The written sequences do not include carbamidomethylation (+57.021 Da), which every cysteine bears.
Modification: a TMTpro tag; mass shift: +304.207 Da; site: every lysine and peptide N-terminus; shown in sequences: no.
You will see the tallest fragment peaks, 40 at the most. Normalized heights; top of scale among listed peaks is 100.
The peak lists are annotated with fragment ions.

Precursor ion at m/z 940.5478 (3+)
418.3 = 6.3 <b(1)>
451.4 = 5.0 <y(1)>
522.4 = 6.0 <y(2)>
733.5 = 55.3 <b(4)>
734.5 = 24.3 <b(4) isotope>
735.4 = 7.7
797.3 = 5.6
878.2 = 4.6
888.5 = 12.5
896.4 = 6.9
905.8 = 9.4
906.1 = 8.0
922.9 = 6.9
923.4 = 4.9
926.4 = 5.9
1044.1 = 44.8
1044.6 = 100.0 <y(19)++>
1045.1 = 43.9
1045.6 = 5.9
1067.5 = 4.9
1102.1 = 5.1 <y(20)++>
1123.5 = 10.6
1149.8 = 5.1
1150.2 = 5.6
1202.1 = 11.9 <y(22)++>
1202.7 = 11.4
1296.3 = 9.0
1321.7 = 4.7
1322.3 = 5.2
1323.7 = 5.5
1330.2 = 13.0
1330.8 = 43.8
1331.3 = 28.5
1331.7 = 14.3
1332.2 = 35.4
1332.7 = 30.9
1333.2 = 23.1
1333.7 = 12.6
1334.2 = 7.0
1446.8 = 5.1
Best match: LSLDPAAFVRPSPSAGTLGGVAK (confidence 90%)
Modifications: only the fixed ones
Molecular formula: C115[13C]14H213N29[15N]4O36
Calculated mass: 2818.6202 Da
Mass error: +0.5 ppm
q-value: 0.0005
From protein: Putative periplasmic protein kinase ArgK and related GTPases of G3E family (KY5_0407, A0A291Q1P8)
Organism: Streptomyces formicae
Precursor neutral mass: 2818.622 Da
Residues whose order the peaks leave open: S2-L3, P5-V21

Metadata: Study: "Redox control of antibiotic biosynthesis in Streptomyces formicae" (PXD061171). The biological material was derived from Streptomyces formicae. Experimental condition: material: whole-cell biomass; medium: SFM agar; time: 5 days growth. Cleavage enzyme: trypsin. Spectra from Orbitrap Eclipse, fragmentation method CID. Fragment masses are of low resolution, good to about 0.5 m/z.